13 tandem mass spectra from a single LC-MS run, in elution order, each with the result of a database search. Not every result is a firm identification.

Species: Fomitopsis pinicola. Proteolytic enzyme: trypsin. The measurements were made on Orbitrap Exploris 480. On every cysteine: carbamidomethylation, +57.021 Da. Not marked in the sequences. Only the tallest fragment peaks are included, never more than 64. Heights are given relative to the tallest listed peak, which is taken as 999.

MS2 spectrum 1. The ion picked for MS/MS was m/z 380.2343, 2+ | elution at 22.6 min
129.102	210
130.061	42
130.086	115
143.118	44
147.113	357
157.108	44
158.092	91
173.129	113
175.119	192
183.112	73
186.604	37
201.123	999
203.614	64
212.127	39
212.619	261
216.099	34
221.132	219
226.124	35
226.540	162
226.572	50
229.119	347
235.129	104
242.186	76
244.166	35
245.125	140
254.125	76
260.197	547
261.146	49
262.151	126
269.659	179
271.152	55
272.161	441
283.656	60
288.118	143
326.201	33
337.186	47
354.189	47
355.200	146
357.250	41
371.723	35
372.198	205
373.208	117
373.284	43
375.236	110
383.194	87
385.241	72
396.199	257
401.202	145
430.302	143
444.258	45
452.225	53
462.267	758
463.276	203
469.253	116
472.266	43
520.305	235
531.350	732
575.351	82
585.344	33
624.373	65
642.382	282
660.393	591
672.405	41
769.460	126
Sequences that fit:
1. VETGIIK (prob. 0.95)
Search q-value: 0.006
Fragment assignments:
129.102	210	y1-H2O+
130.061	42	unassigned
130.086	115	y1-NH3+
143.118	44	unassigned
147.113	357	y1+
157.108	44	unassigned
158.092	91	unassigned
173.129	113	unassigned
175.119	192	unassigned
183.112	73	unassigned
186.604	37	unassigned
201.123	999	a2+
203.614	64	unassigned
212.127	39	unassigned
212.619	261	unassigned
216.099	34	unassigned
221.132	219	unassigned
226.124	35	unassigned
226.540	162	unassigned
226.572	50	unassigned
229.119	347	b2+
235.129	104	unassigned
242.186	76	y2-H2O+
244.166	35	unassigned
245.125	140	unassigned
254.125	76	unassigned
260.197	547	y2+
261.146	49	unassigned
262.151	126	unassigned
269.659	179	unassigned
271.152	55	unassigned
272.161	441	int TGI
283.656	60	unassigned
288.118	143	int ETG
326.201	33	unassigned
337.186	47	unassigned
354.189	47	unassigned
355.200	146	unassigned
357.250	41	unassigned
371.723	35	parent-NH3++
372.198	205	unassigned
373.208	117	unassigned
373.284	43	y3+
375.236	110	unassigned
383.194	87	unassigned
385.241	72	unassigned
396.199	257	unassigned
401.202	145	int ETGI
430.302	143	y4+
444.258	45	unassigned
452.225	53	unassigned
462.267	758	unassigned
463.276	203	unassigned
469.253	116	unassigned
472.266	43	unassigned
520.305	235	unassigned
531.350	732	y5+
575.351	82	unassigned
585.344	33	unassigned
624.373	65	unassigned
642.382	282	y6-H2O+
660.393	591	y6+
672.405	41	unassigned
769.460	126	unassigned
Likely interfering peptide: TNRPPISLSR (3+, m/z 380.89): 175.12 (y1+); 216.10 (b2+); 262.15 (y2+); 372.20 (b3+); 375.24 (y3+); 462.27 (y4+); 469.25 (b4+); 575.35 (y5+); 672.41 (y6+); 769.46 (y7+)

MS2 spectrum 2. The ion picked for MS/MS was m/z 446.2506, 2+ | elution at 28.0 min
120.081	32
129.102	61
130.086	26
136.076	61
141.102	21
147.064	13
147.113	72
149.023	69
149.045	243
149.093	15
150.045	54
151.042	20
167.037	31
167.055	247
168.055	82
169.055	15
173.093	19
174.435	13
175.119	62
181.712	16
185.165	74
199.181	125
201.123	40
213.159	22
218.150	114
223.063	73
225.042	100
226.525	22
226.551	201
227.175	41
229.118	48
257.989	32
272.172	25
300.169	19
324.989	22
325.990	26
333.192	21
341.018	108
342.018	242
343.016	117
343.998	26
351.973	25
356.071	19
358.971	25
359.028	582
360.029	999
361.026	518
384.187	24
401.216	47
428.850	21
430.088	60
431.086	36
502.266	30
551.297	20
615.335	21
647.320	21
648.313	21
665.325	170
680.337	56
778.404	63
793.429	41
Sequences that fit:
1. ILYTPER (prob. 0.80)
Fragment assignments:
120.081	32	unassigned
129.102	61	unassigned
130.086	26	unassigned
136.076	61	immonium Y
141.102	21	unassigned
147.064	13	unassigned
147.113	72	unassigned
149.023	69	unassigned
149.045	243	unassigned
149.093	15	unassigned
150.045	54	unassigned
151.042	20	unassigned
167.037	31	unassigned
167.055	247	unassigned
168.055	82	unassigned
169.055	15	unassigned
173.093	19	unassigned
174.435	13	unassigned
175.119	62	y1+
181.712	16	unassigned
185.165	74	unassigned
199.181	125	a2+
201.123	40	unassigned
213.159	22	unassigned
218.150	114	unassigned
223.063	73	unassigned
225.042	100	unassigned
226.525	22	unassigned
226.551	201	unassigned
227.175	41	b2+
229.118	48	unassigned
257.989	32	unassigned
272.172	25	unassigned
300.169	19	unassigned
324.989	22	unassigned
325.990	26	unassigned
333.192	21	unassigned
341.018	108	unassigned
342.018	242	unassigned
343.016	117	unassigned
343.998	26	unassigned
351.973	25	unassigned
356.071	19	unassigned
358.971	25	unassigned
359.028	582	unassigned
360.029	999	unassigned
361.026	518	unassigned
384.187	24	y3-NH3+
401.216	47	y3+
428.850	21	unassigned
430.088	60	unassigned
431.086	36	unassigned
502.266	30	y4+
551.297	20	unassigned
615.335	21	unassigned
647.320	21	y5-H2O+
648.313	21	unassigned
665.325	170	y5+
680.337	56	unassigned
778.404	63	y6+
793.429	41	unassigned

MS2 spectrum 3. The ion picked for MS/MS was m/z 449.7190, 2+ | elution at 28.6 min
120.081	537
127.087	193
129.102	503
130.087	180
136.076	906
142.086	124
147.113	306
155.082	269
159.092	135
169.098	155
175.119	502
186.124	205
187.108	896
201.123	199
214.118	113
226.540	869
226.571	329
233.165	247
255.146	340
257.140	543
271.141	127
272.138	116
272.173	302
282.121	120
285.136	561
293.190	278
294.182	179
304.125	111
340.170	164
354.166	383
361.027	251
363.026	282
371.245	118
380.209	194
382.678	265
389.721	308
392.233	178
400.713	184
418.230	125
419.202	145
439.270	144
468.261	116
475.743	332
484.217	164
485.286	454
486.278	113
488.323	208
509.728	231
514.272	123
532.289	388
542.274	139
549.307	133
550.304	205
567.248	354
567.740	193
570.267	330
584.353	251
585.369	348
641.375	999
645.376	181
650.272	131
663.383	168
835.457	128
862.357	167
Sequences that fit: unassigned

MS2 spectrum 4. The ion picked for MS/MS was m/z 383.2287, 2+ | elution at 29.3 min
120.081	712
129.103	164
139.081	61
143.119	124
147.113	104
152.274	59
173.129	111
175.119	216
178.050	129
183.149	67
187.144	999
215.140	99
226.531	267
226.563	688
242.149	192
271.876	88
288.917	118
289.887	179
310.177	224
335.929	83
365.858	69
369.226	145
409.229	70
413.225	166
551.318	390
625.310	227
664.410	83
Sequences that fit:
1. TLFGVTK (prob. 0.50)
Fragment assignments:
120.081	712	immonium F
129.103	164	y1-H2O+
139.081	61	unassigned
143.119	124	unassigned
147.113	104	y1+
152.274	59	unassigned
173.129	111	unassigned
175.119	216	unassigned
178.050	129	unassigned
183.149	67	unassigned
187.144	999	a2+
215.140	99	b2+
226.531	267	unassigned
226.563	688	unassigned
242.149	192	unassigned
271.876	88	unassigned
288.917	118	unassigned
289.887	179	unassigned
310.177	224	unassigned
335.929	83	unassigned
365.858	69	unassigned
369.226	145	unassigned
409.229	70	unassigned
413.225	166	unassigned
551.318	390	y5+
625.310	227	unassigned
664.410	83	y6+

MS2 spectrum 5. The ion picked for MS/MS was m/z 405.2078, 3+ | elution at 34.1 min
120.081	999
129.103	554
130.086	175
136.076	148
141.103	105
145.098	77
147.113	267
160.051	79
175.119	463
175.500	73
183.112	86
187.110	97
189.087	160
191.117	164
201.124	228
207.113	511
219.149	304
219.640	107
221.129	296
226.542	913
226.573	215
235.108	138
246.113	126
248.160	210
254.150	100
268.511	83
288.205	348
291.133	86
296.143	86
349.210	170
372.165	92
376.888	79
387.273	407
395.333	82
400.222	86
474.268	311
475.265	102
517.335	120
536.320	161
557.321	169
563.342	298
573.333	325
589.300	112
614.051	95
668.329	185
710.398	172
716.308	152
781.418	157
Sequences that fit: no peptide assigned

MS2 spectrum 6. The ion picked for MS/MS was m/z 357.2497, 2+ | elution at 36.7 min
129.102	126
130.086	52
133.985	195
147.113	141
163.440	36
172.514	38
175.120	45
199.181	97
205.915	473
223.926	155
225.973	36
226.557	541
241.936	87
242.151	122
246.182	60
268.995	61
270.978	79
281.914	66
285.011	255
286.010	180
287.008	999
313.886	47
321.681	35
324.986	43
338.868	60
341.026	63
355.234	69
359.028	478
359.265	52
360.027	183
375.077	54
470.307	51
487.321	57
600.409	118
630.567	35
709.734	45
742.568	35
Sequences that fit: not identified

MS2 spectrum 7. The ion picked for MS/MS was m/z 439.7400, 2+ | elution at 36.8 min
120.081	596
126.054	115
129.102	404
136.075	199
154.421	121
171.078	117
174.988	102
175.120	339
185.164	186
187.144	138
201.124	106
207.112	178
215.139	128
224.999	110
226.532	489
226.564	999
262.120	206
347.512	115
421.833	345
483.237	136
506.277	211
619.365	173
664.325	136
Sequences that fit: unidentified

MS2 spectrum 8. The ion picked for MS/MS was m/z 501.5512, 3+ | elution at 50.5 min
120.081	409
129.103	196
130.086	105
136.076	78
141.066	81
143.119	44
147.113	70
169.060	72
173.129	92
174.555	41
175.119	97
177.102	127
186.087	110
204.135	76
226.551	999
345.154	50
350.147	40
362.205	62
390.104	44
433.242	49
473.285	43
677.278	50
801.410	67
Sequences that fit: no peptide assigned

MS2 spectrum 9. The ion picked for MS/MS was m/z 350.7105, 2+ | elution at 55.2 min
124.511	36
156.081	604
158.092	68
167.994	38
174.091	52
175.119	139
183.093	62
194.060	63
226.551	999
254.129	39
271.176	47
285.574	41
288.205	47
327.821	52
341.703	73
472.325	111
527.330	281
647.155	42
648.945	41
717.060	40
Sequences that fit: no confident match

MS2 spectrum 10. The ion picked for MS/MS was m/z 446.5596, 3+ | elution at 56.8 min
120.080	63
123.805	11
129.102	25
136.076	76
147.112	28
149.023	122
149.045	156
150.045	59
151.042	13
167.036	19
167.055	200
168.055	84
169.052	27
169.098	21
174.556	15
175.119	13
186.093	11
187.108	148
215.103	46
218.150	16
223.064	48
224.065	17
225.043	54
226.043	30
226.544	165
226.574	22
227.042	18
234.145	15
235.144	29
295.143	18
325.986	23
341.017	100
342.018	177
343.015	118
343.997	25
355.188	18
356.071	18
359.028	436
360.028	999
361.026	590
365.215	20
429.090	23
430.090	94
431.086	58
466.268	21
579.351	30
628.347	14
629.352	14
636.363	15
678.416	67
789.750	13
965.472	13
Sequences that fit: unassigned

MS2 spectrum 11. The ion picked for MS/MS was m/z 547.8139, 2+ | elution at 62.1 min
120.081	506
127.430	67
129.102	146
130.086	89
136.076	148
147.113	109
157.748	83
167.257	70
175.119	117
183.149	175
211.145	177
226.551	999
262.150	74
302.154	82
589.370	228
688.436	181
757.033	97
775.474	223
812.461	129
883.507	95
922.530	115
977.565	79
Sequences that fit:
1. ATFSVTLISR (prob. 0.98)
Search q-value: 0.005
Fragment assignments:
120.081	506	immonium F
127.430	67	unassigned
129.102	146	unassigned
130.086	89	unassigned
136.076	148	unassigned
147.113	109	unassigned
157.748	83	unassigned
167.257	70	unassigned
175.119	117	y1+
183.149	175	unassigned
211.145	177	unassigned
226.551	999	unassigned
262.150	74	y2+
302.154	82	b3-H2O+
589.370	228	y5+
688.436	181	y6+
757.033	97	unassigned
775.474	223	y7+
812.461	129	unassigned
883.507	95	unassigned
922.530	115	y8+
977.565	79	unassigned

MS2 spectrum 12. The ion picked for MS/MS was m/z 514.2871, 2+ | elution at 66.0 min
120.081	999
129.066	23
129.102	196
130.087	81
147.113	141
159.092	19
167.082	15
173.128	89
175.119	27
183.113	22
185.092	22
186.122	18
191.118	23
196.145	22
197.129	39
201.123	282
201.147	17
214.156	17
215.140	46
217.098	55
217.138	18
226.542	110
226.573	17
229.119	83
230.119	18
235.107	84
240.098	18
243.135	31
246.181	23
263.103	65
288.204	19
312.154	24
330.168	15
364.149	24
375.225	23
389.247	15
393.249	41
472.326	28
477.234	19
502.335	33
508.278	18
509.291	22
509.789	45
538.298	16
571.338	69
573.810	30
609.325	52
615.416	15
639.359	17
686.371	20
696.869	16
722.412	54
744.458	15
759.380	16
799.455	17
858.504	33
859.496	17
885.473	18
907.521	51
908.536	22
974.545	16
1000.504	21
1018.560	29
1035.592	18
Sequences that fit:
1. DLIDPVLDK (prob. 0.85)
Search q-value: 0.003
Fragment assignments:
120.081	999	unassigned
129.066	23	unassigned
129.102	196	y1-H2O+
130.087	81	y1-NH3+
147.113	141	y1+
159.092	19	unassigned
167.082	15	unassigned
173.128	89	unassigned
175.119	27	unassigned
183.113	22	unassigned
185.092	22	unassigned
186.122	18	unassigned
191.118	23	unassigned
196.145	22	unassigned
197.129	39	unassigned
201.123	282	a2+
201.147	17	unassigned
214.156	17	unassigned
215.140	46	unassigned
217.098	55	unassigned
217.138	18	unassigned
226.542	110	unassigned
226.573	17	unassigned
229.119	83	b2+
230.119	18	unassigned
235.107	84	unassigned
240.098	18	unassigned
243.135	31	unassigned
246.181	23	unassigned
263.103	65	unassigned
288.204	19	unassigned
312.154	24	int DPV
330.168	15	unassigned
364.149	24	unassigned
375.225	23	y3+
389.247	15	unassigned
393.249	41	unassigned
472.326	28	unassigned
477.234	19	unassigned
502.335	33	unassigned
508.278	18	unassigned
509.291	22	unassigned
509.789	45	unassigned
538.298	16	unassigned
571.338	69	y5+
573.810	30	unassigned
609.325	52	unassigned
615.416	15	unassigned
639.359	17	unassigned
686.371	20	y6+
696.869	16	unassigned
722.412	54	unassigned
744.458	15	unassigned
759.380	16	unassigned
799.455	17	y7+
858.504	33	unassigned
859.496	17	unassigned
885.473	18	unassigned
907.521	51	unassigned
908.536	22	unassigned
974.545	16	unassigned
1000.504	21	unassigned
1018.560	29	unassigned
1035.592	18	unassigned
Likely interfering peptide: FDLEQGKITDFVK (3+, m/z 513.94): 246.18 (y2+); 263.10 (b2+); 393.25 (y3+); 508.28 (y4+); 609.33 (y5+); 722.41 (y6+); 907.52 (y8+)

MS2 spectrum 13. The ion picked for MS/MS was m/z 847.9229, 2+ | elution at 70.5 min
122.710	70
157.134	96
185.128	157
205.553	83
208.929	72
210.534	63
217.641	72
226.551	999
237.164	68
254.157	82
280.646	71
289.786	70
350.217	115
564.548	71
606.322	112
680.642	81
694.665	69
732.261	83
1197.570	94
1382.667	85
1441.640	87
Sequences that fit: no reliable match